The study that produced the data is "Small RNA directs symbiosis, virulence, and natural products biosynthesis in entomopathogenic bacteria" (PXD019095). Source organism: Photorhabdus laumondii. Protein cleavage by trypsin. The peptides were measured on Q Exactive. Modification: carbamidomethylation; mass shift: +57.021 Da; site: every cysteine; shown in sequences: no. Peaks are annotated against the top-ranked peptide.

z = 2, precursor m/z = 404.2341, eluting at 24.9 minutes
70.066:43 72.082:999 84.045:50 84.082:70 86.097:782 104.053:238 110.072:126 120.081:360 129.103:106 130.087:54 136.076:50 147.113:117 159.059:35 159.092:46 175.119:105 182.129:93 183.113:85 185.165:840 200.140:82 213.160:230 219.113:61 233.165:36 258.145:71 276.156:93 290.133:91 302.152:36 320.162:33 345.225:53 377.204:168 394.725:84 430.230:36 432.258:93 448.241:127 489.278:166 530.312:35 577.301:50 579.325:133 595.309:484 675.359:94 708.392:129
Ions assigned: immonium V = 72.082, immonium E-18 = 84.045, immonium K-17 = 84.082, immonium L/I = 86.097, immonium F = 120.081, y1-18 = 129.103, y1-17 = 130.087, y1 = 147.113, a2 = 185.165, b2 = 213.160, int(FA) = 219.113, y2-18 = 258.145, y2 = 276.156, int(FAT-18) = 302.152, int(FAT) = 320.162, y3 = 377.204, y4-18 = 430.230, y4 = 448.241, y5-18 = 577.301, y5 = 595.309, y6 = 708.392
Peptide matches:
* VLFATEK	high
Elemental formula: C38H62N8O11 | Backbone bonds with an ion: 6 of 6 | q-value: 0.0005 | Protein: P-type Zn(2+) transporter (GPY51_18975, A0A6L9JVT8) | Protein positions: 103-109 | Protein's organism: Photorhabdus laumondii | Order taken from the database: none